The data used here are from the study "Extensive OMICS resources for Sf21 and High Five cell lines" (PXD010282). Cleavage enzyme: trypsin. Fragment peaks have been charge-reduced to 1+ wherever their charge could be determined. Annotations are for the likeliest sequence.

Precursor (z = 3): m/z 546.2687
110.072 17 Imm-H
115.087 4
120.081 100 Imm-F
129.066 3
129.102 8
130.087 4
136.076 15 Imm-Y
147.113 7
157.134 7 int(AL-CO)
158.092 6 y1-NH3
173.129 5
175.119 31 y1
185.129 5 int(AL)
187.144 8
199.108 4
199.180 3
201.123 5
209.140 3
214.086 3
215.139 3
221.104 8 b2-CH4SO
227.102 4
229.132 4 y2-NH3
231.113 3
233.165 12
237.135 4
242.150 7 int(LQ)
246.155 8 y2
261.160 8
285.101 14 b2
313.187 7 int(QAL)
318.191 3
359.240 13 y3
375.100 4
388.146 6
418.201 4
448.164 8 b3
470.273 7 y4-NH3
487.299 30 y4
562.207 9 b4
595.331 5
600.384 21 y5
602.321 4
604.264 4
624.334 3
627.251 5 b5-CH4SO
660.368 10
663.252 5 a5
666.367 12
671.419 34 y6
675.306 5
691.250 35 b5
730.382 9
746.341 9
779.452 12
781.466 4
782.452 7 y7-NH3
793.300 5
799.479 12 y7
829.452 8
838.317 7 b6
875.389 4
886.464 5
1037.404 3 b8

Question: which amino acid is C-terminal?
Arginine, symbol R.

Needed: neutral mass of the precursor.
Result 1635.784 Da; calc: (m/z − 1.00728) × 3.

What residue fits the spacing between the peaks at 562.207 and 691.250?
The gap is 129.043, which matches glutamate (E), residue mass 129.043.

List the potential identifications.
M[+15.9949]HYNEFQALQLAR
Estimated confidence: 0.99